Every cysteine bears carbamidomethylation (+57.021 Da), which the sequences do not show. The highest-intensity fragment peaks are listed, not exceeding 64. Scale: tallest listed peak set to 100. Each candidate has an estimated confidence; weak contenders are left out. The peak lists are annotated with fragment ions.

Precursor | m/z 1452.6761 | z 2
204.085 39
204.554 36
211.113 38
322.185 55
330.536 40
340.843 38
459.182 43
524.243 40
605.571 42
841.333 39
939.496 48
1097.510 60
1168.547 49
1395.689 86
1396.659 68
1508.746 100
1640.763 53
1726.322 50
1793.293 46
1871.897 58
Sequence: none found
Measured neutral mass: 2903.338 Da

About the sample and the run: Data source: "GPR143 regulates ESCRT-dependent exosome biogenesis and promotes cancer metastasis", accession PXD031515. Organism of origin: Homo sapiens. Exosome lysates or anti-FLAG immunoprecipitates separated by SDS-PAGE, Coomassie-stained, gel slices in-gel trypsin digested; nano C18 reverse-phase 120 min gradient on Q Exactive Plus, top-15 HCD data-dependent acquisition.